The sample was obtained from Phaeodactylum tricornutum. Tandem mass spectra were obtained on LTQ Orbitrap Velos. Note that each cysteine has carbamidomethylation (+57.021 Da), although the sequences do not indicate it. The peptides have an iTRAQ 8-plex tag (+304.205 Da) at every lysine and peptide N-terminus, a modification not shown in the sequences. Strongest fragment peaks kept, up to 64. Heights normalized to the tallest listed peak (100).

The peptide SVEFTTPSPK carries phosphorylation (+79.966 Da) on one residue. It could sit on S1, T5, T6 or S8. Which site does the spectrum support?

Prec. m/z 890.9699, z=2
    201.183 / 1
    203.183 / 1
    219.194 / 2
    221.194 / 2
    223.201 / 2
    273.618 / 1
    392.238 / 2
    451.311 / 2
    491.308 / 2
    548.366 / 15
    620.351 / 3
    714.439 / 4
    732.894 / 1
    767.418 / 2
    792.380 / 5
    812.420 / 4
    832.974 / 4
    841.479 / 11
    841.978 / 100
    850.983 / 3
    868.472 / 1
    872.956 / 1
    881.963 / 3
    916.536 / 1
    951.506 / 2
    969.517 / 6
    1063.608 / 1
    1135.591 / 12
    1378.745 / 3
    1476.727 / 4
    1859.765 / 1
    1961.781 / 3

Judged by y4 at 812.420 and b6 at 969.517, the fit is to S8 and not to T6. Supporting ion data: y4 at 812.420, b5 at 868.472 and b6 at 969.517. Fit: S8, not T5. A modification at S8 accounts for b3 at 620.351, y4 at 812.420 and b6 at 969.517, whereas one at S1 does not. Site: S8. Peptide: SVEFTTPS[+79.9663]PK.

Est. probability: 99%
Ion assignments: 841.978 [precursor-H3PO4^2], 548.366 [y2], 1135.591 [b8-H3PO4], 969.517 [b6], 812.420 [y4], 714.439 [y4-H3PO4], 881.963 [precursor-H2O^2], 620.351 [b3], 767.418 [b4], 951.506 [b6-H2O], 451.311 [y1], 491.308 [b2], 392.238 [b1], 868.472 [b5], 916.536 [y6-H3PO4], 1063.608 [y7-H3PO4]